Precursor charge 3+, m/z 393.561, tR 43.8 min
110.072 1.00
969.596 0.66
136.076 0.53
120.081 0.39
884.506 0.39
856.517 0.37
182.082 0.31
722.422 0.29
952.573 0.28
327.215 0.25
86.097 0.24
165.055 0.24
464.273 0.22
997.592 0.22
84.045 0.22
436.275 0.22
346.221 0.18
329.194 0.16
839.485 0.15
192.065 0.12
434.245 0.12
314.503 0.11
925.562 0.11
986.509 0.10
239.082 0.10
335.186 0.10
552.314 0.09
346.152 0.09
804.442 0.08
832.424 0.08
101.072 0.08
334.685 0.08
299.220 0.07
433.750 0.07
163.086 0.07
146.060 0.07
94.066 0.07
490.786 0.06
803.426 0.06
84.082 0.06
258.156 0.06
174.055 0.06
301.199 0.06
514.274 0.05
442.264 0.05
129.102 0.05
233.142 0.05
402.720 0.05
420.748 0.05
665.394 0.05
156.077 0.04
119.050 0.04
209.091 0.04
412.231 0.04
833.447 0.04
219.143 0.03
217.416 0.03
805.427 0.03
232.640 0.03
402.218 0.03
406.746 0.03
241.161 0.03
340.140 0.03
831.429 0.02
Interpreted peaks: 84.045 imm Q-NH3 | 86.097 imm L/I | 101.072 imm Q | 136.076 imm Y | 182.082 y1 | 258.156 b2 | 301.199 a3 | 327.215 int GLR | 329.194 b3 | 433.750 b8-H2O^2 | 434.245 b8-NH3^2 | 490.786 b9-NH3^2 | 514.274 b5 | 552.314 y4 | 665.394 y5 | 722.422 y6 | 833.447 y7-NH3 | 856.517 a8 | 884.506 b8 | 969.596 a9 | 997.592 b9
Peptide call: RTAQGLRTLY
Certainty: very high, 99%
Modified residues: none | Theoretical neutral mass: 1177.6568 Da | Share of listed intensity explained: 47% | Bonds covered: 7 of 9 | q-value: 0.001 | From protein: Fibrinogen silencer-binding protein (FSBP, O95073) | Position in protein: 63-72 | Precursor neutral mass: 1177.661 Da

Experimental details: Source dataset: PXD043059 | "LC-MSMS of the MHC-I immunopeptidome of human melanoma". Sample: Homo sapiens. The experiment did not involve protease digestion of the sample. These spectra were measured on orbitrap.